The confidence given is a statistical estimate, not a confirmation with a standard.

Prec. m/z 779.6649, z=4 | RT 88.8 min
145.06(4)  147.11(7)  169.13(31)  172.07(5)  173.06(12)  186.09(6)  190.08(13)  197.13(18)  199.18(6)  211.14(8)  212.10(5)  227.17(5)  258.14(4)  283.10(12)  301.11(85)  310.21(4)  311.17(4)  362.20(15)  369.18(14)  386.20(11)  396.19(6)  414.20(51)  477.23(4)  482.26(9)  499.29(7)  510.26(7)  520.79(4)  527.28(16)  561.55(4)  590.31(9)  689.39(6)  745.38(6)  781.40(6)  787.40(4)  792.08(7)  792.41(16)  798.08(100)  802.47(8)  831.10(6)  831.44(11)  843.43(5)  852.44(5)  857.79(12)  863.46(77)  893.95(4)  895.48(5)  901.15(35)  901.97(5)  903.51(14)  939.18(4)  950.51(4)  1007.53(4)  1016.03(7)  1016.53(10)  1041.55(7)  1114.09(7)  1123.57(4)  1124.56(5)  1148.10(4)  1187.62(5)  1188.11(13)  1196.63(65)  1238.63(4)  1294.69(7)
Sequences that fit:
- DGQILPVPNVVVRDVAC(+57.02)GANHTLVLDSQK picked at isotope +1 (0.90)
Chemical formula: C134H224N40O43S
Explained intensity: 80%
Cleavages seen: 15 of 28
From protein: Protein RCC2 (RCC2, Q9P258)
Position in protein: 321-349
Protein's organism: Homo sapiens
Measured neutral mass: 3114.630 Da (M+1 peak)
Residues whose order the peaks leave open: D1-G2, N9-N20, S27-Q28
Fragment assignments: a_2 (145.06); y_1 (147.11); internal PV-CO (169.13); b_2 (173.06); internal GQ (186.09); internal PV (197.13); internal IL-CO (199.18); internal LP (211.14); internal PN (212.10); internal IL (227.17); y_2-NH3 (258.14); b_3-H2O (283.10); b_3 (301.11); internal LPV (310.21); internal VPN (311.17); y_3 (362.20); a_4 (386.20); b_4-H2O (396.19); b_4 (414.20); y_4 (477.23); a_5 (499.29); b_5-NH3 (510.26); y_9++ (520.79); b_5 (527.28); y_5 (590.31); y_6 (689.39); y_22+++ (798.08); y_7 (802.47); y_23+++ (831.10); y_23+++ iso1 (831.44); y_24+++ (863.46); y_25+++ (901.15); y_8 (903.51); y_21++ (1148.10); y_22-H2O++ (1187.62); y_22-NH3++ (1188.11); y_22++ (1196.63); y_24++ (1294.69)

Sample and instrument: The sample was obtained from Homo sapiens. Experimental condition: strain: NB4; material: cells; medium: RPMI-1640; method: label-free nanoLC-MS/MS, Q Exactive, Top10 HCD. enzyme=trypsin. Fragment ions were generated by HCD.